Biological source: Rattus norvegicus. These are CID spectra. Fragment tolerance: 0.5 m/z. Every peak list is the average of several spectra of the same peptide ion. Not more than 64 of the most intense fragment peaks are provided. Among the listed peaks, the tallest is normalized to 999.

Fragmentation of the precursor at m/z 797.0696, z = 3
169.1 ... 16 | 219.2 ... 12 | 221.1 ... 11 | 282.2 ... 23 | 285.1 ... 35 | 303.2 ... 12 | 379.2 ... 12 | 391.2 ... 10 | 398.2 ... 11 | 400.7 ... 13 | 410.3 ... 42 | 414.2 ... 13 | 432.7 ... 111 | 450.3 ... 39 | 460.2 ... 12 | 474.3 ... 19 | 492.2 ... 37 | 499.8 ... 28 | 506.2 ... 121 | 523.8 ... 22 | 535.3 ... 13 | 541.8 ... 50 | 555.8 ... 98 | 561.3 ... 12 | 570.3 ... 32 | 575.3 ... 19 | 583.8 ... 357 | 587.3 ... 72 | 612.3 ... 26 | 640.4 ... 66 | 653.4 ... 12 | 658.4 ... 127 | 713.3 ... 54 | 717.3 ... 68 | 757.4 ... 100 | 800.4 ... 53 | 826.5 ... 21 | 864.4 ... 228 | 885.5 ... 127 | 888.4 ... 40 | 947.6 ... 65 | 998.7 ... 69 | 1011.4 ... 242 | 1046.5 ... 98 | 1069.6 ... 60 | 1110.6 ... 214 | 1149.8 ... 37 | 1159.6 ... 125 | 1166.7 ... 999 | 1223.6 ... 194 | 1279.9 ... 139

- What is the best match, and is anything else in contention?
  - HM[Oxidation]LGDFM[Oxidation]FVIPALQVAHFQR - 0.99

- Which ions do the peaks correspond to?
  b2 (285.1) | y2 (303.2) | b3 (398.2) | b7^2 (432.7) | y3 (450.3) | y8^2 (499.8) | b8^2 (506.2) | b9^2 (555.8) | b5 (570.3) | y10^2 (583.8) | y4 (587.3) | b10^2 (612.3) | y5 (658.4) | b6 (717.3) | y6 (757.4) | b7 (864.4) | y7 (885.5) | y8 (998.7) | b8 (1011.4) | y9 (1069.6) | b9 (1110.6) | y10 (1166.7) | b10 (1223.6) | y11 (1279.9)

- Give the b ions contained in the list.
  b2, b3, b5, b6, b7, b8, b9 and b10.